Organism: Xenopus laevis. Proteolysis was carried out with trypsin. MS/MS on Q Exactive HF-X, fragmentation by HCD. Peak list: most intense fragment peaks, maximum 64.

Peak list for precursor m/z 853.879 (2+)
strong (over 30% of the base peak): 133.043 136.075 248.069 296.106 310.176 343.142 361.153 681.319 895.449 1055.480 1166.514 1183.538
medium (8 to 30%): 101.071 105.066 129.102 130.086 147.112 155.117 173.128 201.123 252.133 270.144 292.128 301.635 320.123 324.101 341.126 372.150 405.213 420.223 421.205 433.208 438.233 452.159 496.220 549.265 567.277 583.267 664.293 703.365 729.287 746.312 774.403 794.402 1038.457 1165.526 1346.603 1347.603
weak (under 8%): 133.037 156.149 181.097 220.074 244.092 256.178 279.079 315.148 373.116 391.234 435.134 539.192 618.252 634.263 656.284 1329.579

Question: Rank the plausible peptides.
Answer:
#1 LSC[+57.0215]YQC[+57.0215]TINEQYK	confident, 99%

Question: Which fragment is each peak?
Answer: 147.112: y1, 310.176: y2, 438.233: y3, 567.277: y4, 681.319: y5, 794.402: y6, 895.449: y7, 1055.480: y8, 1183.538: y9, 1346.603: y10, 201.123: b2, 361.153: b3, 129.102: y1-H2O, 130.086: y1-NH3, 420.223: y3-H2O, 421.205: y3-NH3, 549.265: y4-H2O, 664.293: y5-NH3, 1038.457: y8-NH3, 1165.526: y9-H2O, 1166.514: y9-NH3, 583.267: y9-H2O++, 1329.579: y10-NH3, 343.142: b3-H2O, 634.263: b5-H2O, 173.128: a2, 220.074: internal SC[+57.0215]-CO, 244.092: internal NE, 248.069: internal SC[+57.0215], 292.128: internal YQ, 296.106: internal C[+57.0215]Y-CO, 324.101: internal C[+57.0215]Y, 372.150: internal NEQ, 452.159: internal C[+57.0215]YQ, 539.192: internal SC[+57.0215]YQ, 101.071: immonium Q, 133.043: immonium C(cam), 136.075: immonium Y, 1347.603: y10 iso1

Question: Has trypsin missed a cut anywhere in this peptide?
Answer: None.

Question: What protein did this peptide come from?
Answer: Uncharacterized protein LOC108697054 (LOC108697054, A0A1L8FNW9), residues 21 to 33.

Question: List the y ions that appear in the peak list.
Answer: y1, y2, y3, y4, y5, y6, y7, y8, y9 and y10.

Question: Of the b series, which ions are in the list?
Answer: b2 and b3.